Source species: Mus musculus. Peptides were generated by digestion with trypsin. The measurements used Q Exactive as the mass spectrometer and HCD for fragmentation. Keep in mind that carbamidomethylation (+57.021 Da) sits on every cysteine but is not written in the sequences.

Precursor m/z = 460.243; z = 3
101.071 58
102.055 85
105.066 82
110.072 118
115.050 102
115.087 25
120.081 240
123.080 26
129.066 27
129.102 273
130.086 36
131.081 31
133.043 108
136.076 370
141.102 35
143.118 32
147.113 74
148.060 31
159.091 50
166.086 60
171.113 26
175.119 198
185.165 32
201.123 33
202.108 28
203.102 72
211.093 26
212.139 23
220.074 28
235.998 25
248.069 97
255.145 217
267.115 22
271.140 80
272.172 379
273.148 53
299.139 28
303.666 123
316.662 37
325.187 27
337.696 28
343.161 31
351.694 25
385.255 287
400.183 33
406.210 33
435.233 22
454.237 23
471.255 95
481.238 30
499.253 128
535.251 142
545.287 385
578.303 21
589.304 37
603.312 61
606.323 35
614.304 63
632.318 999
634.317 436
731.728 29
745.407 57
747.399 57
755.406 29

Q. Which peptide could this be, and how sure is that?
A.
#1 YK[GG]EVISCLPR	0.99

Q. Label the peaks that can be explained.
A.
  102.055 imm(E)
  133.043 imm(C(cam))
  136.076 imm(Y)
  175.119 y1
  201.123 int. IS
  220.074 int. SC-28
  248.069 int. SC
  255.145 y2-17
  272.172 y2
  273.148 y4^2
  316.662 y5^2
  385.255 y3
  406.210 b2
  454.237 precursor-18^3
  471.255 int. K[GG]EV
  535.251 b3
  545.287 y4
  606.323 a4
  614.304 y5-18
  632.318 y5
  634.317 b4
  745.407 y6
  747.399 b5

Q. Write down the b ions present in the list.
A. b2, b3, b4 and b5.